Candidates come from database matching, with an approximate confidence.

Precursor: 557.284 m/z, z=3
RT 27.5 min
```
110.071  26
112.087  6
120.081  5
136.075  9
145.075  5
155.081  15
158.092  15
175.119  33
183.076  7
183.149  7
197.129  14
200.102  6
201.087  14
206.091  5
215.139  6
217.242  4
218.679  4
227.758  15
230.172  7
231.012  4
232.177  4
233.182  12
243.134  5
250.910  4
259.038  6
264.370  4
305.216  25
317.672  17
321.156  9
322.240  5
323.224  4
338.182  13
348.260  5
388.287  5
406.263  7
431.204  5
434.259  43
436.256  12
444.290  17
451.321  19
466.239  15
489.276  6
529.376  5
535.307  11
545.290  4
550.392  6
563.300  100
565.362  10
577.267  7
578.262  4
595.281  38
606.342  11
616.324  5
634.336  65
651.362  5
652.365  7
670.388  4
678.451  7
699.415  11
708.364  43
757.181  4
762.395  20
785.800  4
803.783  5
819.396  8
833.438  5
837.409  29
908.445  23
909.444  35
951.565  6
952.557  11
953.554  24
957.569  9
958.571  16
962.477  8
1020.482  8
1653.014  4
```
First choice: [+304.2071]-EEAQAEIEQYR
How sure: almost certain, 99%
Alternative assignments: nothing close
Calculated monoisotopic mass: 1668.8280 Da | Backbone bonds with an ion: 10 of 10 | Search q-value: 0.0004 | Protein match: V-type proton ATPase subunit G 1 (ATP6V1G1, O75348) | Position in protein: 38-48 | Order taken from the database: none
Ion assignments: [(112.087, "immonium R-NH3"), (136.075, "immonium Y"), (158.092, "y1-NH3"), (175.119, "y1"), (183.076, "internal EA-H2O"), (200.102, "internal AQ"), (201.087, "internal EA"), (215.139, "internal EI-CO"), (243.134, "internal EI"), (305.216, "intact tag"), (321.156, "y2-NH3"), (338.182, "y2"), (406.263, "a1"), (434.259, "b1"), (466.239, "y3"), (535.307, "a2"), (545.290, "b2-H2O"), (563.300, "b2"), (577.267, "y4-H2O"), (578.262, "y4-NH3"), (595.281, "y4"), (606.342, "a3"), (616.324, "b3-H2O"), (634.336, "b3"), (708.364, "y5"), (762.395, "b4"), (819.396, "y6-H2O"), (833.438, "b5"), (837.409, "y6"), (908.445, "y7"), (962.477, "b6")]

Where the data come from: The biological material was derived from Homo sapiens. Sample details: material: cells. The protein sample was treated with trypsin for digestion. Fragmentation by HCD.